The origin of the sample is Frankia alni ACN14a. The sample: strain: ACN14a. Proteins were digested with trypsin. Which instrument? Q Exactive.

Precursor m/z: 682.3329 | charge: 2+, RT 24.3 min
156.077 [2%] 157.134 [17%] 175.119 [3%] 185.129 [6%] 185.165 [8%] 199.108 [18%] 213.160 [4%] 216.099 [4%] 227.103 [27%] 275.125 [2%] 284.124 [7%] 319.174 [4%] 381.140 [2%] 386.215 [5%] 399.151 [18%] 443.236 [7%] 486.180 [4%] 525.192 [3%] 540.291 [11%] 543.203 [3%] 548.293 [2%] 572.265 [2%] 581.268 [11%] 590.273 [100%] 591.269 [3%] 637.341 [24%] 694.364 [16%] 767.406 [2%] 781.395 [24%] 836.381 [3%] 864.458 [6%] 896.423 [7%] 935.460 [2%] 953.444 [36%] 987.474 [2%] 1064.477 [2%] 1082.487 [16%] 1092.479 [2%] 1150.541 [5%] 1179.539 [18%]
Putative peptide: ALPEGDSGPPGPGGR, probability 99%
Monoisotopic mass: 1362.6528 Da
Mass error: -1.1 ppm
Source protein: Transcription-repair-coupling factor (mfd, Q0RCG4)
Position in protein: 262-276
Precursor neutral mass: 1362.651 Da
Order taken from the database: A1-L2, P12-G14
Peak assignments: 157.134 a2+ | 175.119 y1+ | 185.129 b2+ | 199.108 internal-PE-CO | 227.103 internal-PE | 284.124 internal-PEG | 319.174 y7++ | 386.215 y4+ | 399.151 internal-PEGD | 443.236 y5+ | 486.180 internal-PEGDS | 540.291 y6+ | 543.203 internal-PEGDSG | 581.268 y13-H2O++ | 590.273 y13++ | 637.341 y7+ | 694.364 y8+ | 781.395 y9+ | 896.423 y10+ | 953.444 y11+ | 1064.477 y12-H2O+ | 1082.487 y12+ | 1179.539 y13+